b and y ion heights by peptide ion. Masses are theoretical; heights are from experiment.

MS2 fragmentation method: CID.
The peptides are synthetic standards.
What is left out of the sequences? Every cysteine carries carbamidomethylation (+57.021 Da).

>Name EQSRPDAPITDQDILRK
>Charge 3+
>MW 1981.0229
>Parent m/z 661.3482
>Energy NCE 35
Ion m/z & Relative & Ion \\
208.653 & 2 & y3++ \\
251.124 & 1 & b4++ \\
258.108 & 3 & b2 \\
265.195 & 7 & y4++ \\
303.214 & 16 & y2 \\
322.708 & 2 & y5++ \\
345.140 & 4 & b3 \\
357.164 & 2 & b6++ \\
386.737 & 58 & y6++ \\
392.683 & 3 & b7++ \\
416.298 & 31 & y3 \\
441.209 & 41 & b8++ \\
444.251 & 17 & y7++ \\
494.775 & 65 & y8++ \\
497.751 & 13 & b9++ \\
501.242 & 11 & b4 \\
529.382 & 66 & y4 \\
548.275 & 17 & b10++ \\
551.317 & 5 & y9++ \\
598.294 & 6 & b5 \\
599.843 & 61 & y10++ \\
605.789 & 10 & b11++ \\
635.362 & 79 & y11++ \\
644.409 & 93 & y5 \\
669.818 & 4 & b12++ \\
692.875 & 3 & y12++ \\
713.321 & 65 & b6 \\
727.331 & 18 & b13++ \\
741.402 & 41 & y13++ \\
772.468 & 58 & y6 \\
783.873 & 6 & b14++ \\
784.358 & 95 & b7 \\
819.452 & 5 & y14++ \\
840.415 & 5 & b15++ \\
862.968 & 44 & y15++ \\
881.411 & 3 & b8 \\
887.495 & 61 & y7 \\
918.466 & 80 & b16++ \\
926.997 & 3 & y16++ \\
988.542 & 100 & y8 \\
994.495 & 72 & b9 \\
1095.543 & 12 & b10 \\
1101.626 & 13 & y9 \\
1198.679 & 4 & y10 \\
1210.570 & 37 & b11 \\
1338.628 & 2 & b12 \\
1453.655 & 2 & b13 \\

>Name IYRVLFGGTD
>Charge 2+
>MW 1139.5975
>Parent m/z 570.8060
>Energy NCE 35
Ion m/z & Relative & Ion \\
235.092 & 8 & y2 \\
277.155 & 5 & b2 \\
292.114 & 4 & y3 \\
349.135 & 8 & y4 \\
433.256 & 31 & b3 \\
453.763 & 1 & b8++ \\
496.204 & 79 & y5 \\
504.287 & 54 & b9++ \\
514.264 & 1 & y9++ \\
532.324 & 13 & b4 \\
609.288 & 10 & y6 \\
645.408 & 100 & b5 \\
708.356 & 23 & y7 \\
792.477 & 93 & b6 \\
849.498 & 24 & b7 \\
864.457 & 21 & y8 \\
906.520 & 19 & b8 \\
1007.567 & 5 & b9 \\
1027.521 & 4 & y9 \\

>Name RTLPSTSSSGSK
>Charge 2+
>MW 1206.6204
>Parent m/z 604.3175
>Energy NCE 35
Ion m/z & Relative & Ion \\
234.145 & 13 & y2 \\
258.156 & 10 & b2 \\
291.166 & 20 & y3 \\
327.159 & 17 & y7++ \\
371.240 & 73 & b3 \\
372.206 & 10 & b7++ \\
378.198 & 23 & y4 \\
465.230 & 23 & y5 \\
468.293 & 7 & b4 \\
531.265 & 3 & b11++ \\
552.262 & 37 & y6 \\
555.325 & 17 & b5 \\
653.310 & 7 & y7 \\
656.373 & 33 & b6 \\
740.342 & 10 & y8 \\
743.405 & 30 & b7 \\
830.437 & 23 & b8 \\
837.395 & 100 & y9 \\
917.469 & 23 & b9 \\
950.479 & 10 & y10 \\
974.490 & 37 & b10 \\
1051.527 & 17 & y11 \\
1061.522 & 50 & b11 \\

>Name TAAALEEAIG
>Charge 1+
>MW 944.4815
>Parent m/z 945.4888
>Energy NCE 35
Ion m/z & Relative & Ion \\
557.293 & 2 & b6 \\
686.336 & 5 & b7 \\
757.373 & 36 & b8 \\
870.457 & 100 & b9 \\

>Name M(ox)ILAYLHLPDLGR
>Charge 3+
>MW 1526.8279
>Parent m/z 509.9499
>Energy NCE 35
Ion m/z & Relative & Ion \\
261.127 & 10 & b2 \\
279.156 & 1 & y5++ \\
335.698 & 1 & y6++ \\
345.224 & 5 & y3 \\
374.211 & 9 & b3 \\
404.227 & 4 & y7++ \\
429.731 & 12 & b7++ \\
445.248 & 2 & b4 \\
460.251 & 6 & y4 \\
486.273 & 13 & b8++ \\
542.301 & 10 & y9++ \\
557.304 & 19 & y5 \\
577.819 & 21 & y10++ \\
592.313 & 2 & b10++ \\
608.311 & 1 & b5 \\
634.362 & 100 & y11++ \\
670.388 & 4 & y6 \\
690.904 & 4 & y12++ \\
721.395 & 2 & b6 \\
807.447 & 2 & y7 \\
858.454 & 1 & b7 \\

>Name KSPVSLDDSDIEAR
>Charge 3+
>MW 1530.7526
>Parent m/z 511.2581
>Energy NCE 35
Ion m/z & Relative & Ion \\
157.097 & 2 & b3++ \\
175.119 & 4 & y1 \\
216.134 & 4 & b2 \\
244.645 & 13 & y4++ \\
246.156 & 20 & y2 \\
302.158 & 5 & y5++ \\
306.689 & 3 & b6++ \\
345.674 & 9 & y6++ \\
364.203 & 7 & b7++ \\
375.199 & 100 & y3 \\
403.188 & 10 & y7++ \\
412.255 & 27 & b4 \\
421.716 & 12 & b8++ \\
460.701 & 11 & y8++ \\
465.232 & 44 & b9++ \\
488.283 & 57 & y4 \\
499.287 & 52 & b5 \\
522.746 & 31 & b10++ \\
560.759 & 14 & y10++ \\
579.288 & 23 & b11++ \\
603.310 & 35 & y5 \\
612.372 & 20 & b6 \\
643.809 & 16 & b12++ \\
658.820 & 6 & y12++ \\
679.328 & 5 & b13++ \\
690.342 & 13 & y6 \\
702.336 & 2 & y13++ \\
727.398 & 12 & b7 \\
805.369 & 9 & y7 \\
842.425 & 9 & b8 \\
920.396 & 6 & y8 \\
929.457 & 4 & b9 \\
1044.484 & 10 & b10 \\

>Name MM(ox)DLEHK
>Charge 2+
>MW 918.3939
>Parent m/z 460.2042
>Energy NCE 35
Ion m/z & Relative & Ion \\
147.113 & 17 & y1 \\
263.653 & 3 & y4++ \\
279.083 & 17 & b2 \\
284.172 & 19 & y2 \\
321.166 & 8 & y5++ \\
387.151 & 11 & b6++ \\
394.110 & 44 & b3 \\
394.684 & 64 & y6++ \\
413.214 & 17 & y3 \\
507.194 & 11 & b4 \\
526.298 & 28 & y4 \\
636.237 & 25 & b5 \\
641.325 & 100 & y5 \\
773.296 & 33 & b6 \\
788.361 & 31 & y6 \\

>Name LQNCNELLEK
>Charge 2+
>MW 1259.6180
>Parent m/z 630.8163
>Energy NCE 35
Ion m/z & Relative & Ion \\
242.150 & 17 & b2 \\
276.155 & 6 & y2 \\
356.193 & 3 & b3 \\
389.239 & 10 & y3 \\
502.324 & 7 & y4 \\
510.245 & 6 & y8++ \\
516.224 & 2 & b4 \\
574.274 & 14 & y9++ \\
745.409 & 7 & y6 \\
759.309 & 2 & b6 \\
872.393 & 3 & b7 \\
905.440 & 11 & y7 \\
985.477 & 5 & b8 \\
1019.483 & 100 & y8 \\
1114.520 & 5 & b9 \\

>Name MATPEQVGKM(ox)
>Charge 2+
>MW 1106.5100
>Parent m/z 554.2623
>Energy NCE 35
Ion m/z & Relative & Ion \\
166.053 & 18 & y1 \\
203.085 & 11 & b2 \\
294.148 & 8 & y2 \\
304.133 & 32 & b3 \\
351.170 & 27 & y3 \\
354.173 & 2 & y6++ \\
401.185 & 1 & b4 \\
402.700 & 30 & y7++ \\
450.238 & 12 & y4 \\
453.223 & 94 & y8++ \\
471.739 & 28 & b9++ \\
488.742 & 9 & y9++ \\
530.228 & 9 & b5 \\
578.297 & 5 & y5 \\
658.286 & 5 & b6 \\
707.339 & 2 & y6 \\
757.355 & 15 & b7 \\
804.392 & 100 & y7 \\
814.376 & 7 & b8 \\
905.440 & 27 & y8 \\
942.471 & 35 & b9 \\
976.477 & 5 & y9 \\

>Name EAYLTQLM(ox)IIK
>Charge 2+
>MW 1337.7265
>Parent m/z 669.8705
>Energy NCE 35
Ion m/z & Relative & Ion \\
201.087 & 2 & b2 \\
260.197 & 7 & y2 \\
364.150 & 15 & b3 \\
373.281 & 13 & y3 \\
431.757 & 11 & y7++ \\
477.234 & 10 & b4 \\
488.299 & 7 & y8++ \\
520.316 & 28 & y4 \\
569.831 & 33 & y9++ \\
578.282 & 5 & b5 \\
633.400 & 29 & y5 \\
706.341 & 5 & b6 \\
761.459 & 38 & y6 \\
819.425 & 9 & b7 \\
862.507 & 100 & y7 \\
966.460 & 6 & b8 \\
975.591 & 26 & y8 \\
1079.544 & 7 & b9 \\
1138.654 & 7 & y9 \\
1192.628 & 18 & b10 \\

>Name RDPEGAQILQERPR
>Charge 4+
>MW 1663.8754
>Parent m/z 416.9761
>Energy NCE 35
Ion m/z & Relative & Ion \\
249.619 & 7 & b4++ \\
272.135 & 5 & b2 \\
278.130 & 7 & b5++ \\
279.161 & 2 & y4++ \\
304.519 & 24 & y7+++ \\
313.648 & 39 & b6++ \\
343.191 & 7 & y5++ \\
347.205 & 28 & y8+++ \\
369.188 & 16 & b3 \\
370.884 & 11 & y9+++ \\
377.678 & 24 & b7++ \\
389.891 & 23 & y10+++ \\
399.733 & 59 & y6++ \\
434.220 & 21 & b8++ \\
456.275 & 100 & y7++ \\
465.244 & 1 & b12+++ \\
490.762 & 3 & b9++ \\
498.231 & 14 & b4 \\
520.304 & 82 & y8++ \\
555.252 & 37 & b5 \\
555.823 & 13 & y9++ \\
557.315 & 2 & y4 \\
584.333 & 28 & y10++ \\
626.289 & 12 & b6 \\
754.348 & 8 & b7 \\
754.894 & 3 & y13++ \\

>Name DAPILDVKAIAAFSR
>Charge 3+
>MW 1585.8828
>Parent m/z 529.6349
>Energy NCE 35
Ion m/z & Relative & Ion \\
187.071 & 6 & b2 \\
409.219 & 24 & y3 \\
462.263 & 12 & b9++ \\
480.257 & 24 & y4 \\
481.793 & 24 & y9++ \\
510.292 & 12 & b5 \\
518.805 & 24 & b10++ \\
539.306 & 12 & y10++ \\
551.294 & 41 & y5 \\
554.324 & 24 & b11++ \\
589.843 & 18 & b12++ \\
595.848 & 18 & y11++ \\
652.390 & 12 & y12++ \\
700.917 & 100 & y13++ \\
923.520 & 12 & b9 \\

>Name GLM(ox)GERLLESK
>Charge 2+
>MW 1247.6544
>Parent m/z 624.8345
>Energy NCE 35
Ion m/z & Relative & Ion \\
234.145 & 37 & y2 \\
318.148 & 1 & b3 \\
363.187 & 8 & y3 \\
387.202 & 2 & b7++ \\
476.271 & 6 & y4 \\
504.212 & 2 & b5 \\
508.266 & 5 & b9++ \\
539.782 & 28 & y9++ \\
551.782 & 7 & b10++ \\
589.356 & 5 & y5 \\
596.324 & 7 & y10++ \\
660.313 & 4 & b6 \\
745.457 & 11 & y6 \\
773.397 & 10 & b7 \\
874.499 & 2 & y7 \\
886.482 & 24 & b8 \\
931.521 & 14 & y8 \\
1015.524 & 100 & b9 \\
1078.556 & 3 & y9 \\
1102.556 & 20 & b10 \\